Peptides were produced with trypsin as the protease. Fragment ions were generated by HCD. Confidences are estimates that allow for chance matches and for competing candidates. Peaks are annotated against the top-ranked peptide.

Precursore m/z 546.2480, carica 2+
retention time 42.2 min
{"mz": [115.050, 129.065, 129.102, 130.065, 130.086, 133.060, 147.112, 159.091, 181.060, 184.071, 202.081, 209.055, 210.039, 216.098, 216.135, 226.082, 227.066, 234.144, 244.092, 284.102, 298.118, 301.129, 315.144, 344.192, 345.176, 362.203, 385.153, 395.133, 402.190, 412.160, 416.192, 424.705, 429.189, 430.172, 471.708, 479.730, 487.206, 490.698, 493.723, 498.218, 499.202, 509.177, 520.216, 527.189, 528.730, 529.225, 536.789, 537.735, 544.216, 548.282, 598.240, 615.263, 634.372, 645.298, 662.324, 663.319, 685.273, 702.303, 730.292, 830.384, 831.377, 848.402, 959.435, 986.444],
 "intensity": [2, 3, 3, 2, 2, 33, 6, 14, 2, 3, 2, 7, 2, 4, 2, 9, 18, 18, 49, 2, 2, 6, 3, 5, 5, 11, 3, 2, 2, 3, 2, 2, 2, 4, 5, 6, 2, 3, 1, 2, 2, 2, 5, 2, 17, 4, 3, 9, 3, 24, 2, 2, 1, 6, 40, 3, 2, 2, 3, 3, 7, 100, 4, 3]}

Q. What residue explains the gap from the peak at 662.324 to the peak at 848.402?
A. Subtraction gives 186.078, which matches the residue mass of tryptophan (W) (186.079).

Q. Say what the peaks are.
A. {"y1-H2O+": 129.102, "y1-NH3+": 130.086, "y1+": 147.112, "immonium W": 159.091, "a2+": 216.098, "y2-H2O+": 216.135, "b2-H2O+": 226.082, "b2-NH3+": 227.066, "y2+": 234.144, "b2+": 244.092, "internal-WN": 301.129, "internal-QW": 315.144, "y3-H2O+": 344.192, "y3-NH3+": 345.176, "y3+": 362.203, "b3-H2O+": 412.160, "y6-NH3++": 416.192, "y6++": 424.705, "internal-QWN": 429.189, "b3+": 430.172, "y7-H2O++": 479.730, "internal-WNW": 487.206, "b4-NH3+": 527.189, "prec-NH3++": 537.735, "b4+": 544.216, "y4+": 548.282, "internal-QWNW": 615.263, "y5-NH3+": 645.298, "y5+": 662.324, "b5+": 730.292, "y6-NH3+": 831.377, "y6+": 848.402, "y7-NH3+": 959.435}

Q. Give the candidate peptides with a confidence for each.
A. DQWNWQSK
Conf.: confident, 99%

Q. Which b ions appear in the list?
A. b2, b3, b4 and b5.

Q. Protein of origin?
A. MICOS complex subunit MIC60 (Rt10032_c29g6867, A0A511KR48, Rhodotorula toruloides), residues 582 to 589 (not unique: other genes encoding it, 3).

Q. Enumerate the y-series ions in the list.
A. y1, y2, y3, y4, y5 and y6.

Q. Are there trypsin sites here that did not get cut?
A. It has none.